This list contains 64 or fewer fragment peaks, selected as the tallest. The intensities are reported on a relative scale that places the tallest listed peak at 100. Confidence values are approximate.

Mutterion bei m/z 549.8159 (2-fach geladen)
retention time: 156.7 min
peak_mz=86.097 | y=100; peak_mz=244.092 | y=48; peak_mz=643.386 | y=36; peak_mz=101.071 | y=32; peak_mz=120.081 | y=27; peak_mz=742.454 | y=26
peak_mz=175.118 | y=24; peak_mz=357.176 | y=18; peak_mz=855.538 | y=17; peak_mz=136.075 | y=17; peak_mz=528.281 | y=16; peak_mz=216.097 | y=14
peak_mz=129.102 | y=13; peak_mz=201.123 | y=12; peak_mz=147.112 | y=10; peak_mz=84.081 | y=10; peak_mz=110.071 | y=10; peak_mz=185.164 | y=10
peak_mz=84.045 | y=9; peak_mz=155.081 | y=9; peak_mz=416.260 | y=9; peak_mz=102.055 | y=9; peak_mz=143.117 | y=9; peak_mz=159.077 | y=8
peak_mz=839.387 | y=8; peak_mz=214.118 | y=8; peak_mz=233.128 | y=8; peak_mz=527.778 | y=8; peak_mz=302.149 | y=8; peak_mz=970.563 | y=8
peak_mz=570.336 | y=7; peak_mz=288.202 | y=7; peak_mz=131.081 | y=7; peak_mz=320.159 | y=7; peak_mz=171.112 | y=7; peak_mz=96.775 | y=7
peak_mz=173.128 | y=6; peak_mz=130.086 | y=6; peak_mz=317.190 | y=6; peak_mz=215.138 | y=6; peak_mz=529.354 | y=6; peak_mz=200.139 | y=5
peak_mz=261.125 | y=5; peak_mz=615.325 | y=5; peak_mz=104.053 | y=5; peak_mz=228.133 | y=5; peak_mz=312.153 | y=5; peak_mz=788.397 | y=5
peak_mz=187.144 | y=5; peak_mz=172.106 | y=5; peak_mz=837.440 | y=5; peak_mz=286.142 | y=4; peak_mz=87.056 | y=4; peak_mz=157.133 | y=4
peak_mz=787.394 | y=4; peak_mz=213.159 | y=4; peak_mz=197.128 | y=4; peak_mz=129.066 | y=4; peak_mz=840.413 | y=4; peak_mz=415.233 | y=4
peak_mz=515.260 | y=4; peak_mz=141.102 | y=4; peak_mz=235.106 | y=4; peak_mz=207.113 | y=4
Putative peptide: (cam)-ADLVNLVAAR - 85%
Calculated mass: 1097.6193 Da | Share of listed intensity explained: 55% | Bonds covered: 7 of 9 | Residues whose order the peaks leave open: N5-L6
Assigned peaks:
immonium L/I 86.097
b_2+ 244.092
y_6+ 643.386
a_1+ 101.071
y_7+ 742.454
y_1+ 175.118
b_3+ 357.176
y_8+ 855.538
a_2+ 216.097
int. LV-CO 185.164
y_4+ 416.260
int. VA-CO 143.117
int. VN 214.118
y_9+ 970.563
int. VA 171.112
y_3+ 317.190
int. NL-CO 200.139
int. NL 228.133
immonium N 87.056
int. LV 213.159
b_1+ 129.066

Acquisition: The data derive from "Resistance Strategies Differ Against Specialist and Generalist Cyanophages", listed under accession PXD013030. Sample details: organism: Synechococcus; treatment: cyanophage infection. Protein digestion was performed with trypsin. Instrument used: Q Exactive. Fragmentation used: HCD.